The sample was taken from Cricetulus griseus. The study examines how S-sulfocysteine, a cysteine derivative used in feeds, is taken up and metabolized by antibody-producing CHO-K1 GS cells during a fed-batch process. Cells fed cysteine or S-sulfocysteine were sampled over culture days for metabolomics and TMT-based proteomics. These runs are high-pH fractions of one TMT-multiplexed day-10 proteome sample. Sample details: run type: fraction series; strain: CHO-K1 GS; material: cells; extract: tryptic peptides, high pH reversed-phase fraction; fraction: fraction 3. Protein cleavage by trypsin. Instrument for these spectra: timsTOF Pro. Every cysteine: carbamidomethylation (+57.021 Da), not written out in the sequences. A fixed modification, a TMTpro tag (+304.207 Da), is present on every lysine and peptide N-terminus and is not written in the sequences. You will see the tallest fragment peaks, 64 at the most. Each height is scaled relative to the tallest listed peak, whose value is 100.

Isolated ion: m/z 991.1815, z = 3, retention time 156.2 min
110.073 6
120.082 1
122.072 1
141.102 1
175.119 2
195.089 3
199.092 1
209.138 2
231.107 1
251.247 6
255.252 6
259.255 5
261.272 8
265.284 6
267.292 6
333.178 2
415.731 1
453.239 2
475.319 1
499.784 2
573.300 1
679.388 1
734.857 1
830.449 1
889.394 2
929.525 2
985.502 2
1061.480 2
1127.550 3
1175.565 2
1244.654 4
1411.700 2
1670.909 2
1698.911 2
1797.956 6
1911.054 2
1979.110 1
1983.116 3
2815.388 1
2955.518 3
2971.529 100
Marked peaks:
y1 175.119
y8 889.394
y10 1061.480
b2 475.319
b5 830.449
b6 929.525
b13 1698.911
b14 1797.956
b15 1911.054
y21-NH3²⁺ 1127.550
a13 1670.909
parent-NH3³⁺ 985.502
parent 2971.529
immonium H 110.073
immonium F 120.082
Proposed peptide: VAPEEVSEVIFGHVLTAGCGQNPTR [0.90]
Chemical formula: C123[13C]7H208N34[15N]2O41S
Theoretical neutral mass: 2970.5194 Da
Source protein: Acetyl-CoA acetyltransferase, cytosolic (LOC100760000, G3HGP4)
Measured neutral mass: 2970.523 Da
Residues the ladder does not order: V1-A2, P3-E5, S7-H13, T16-A17, G18-T24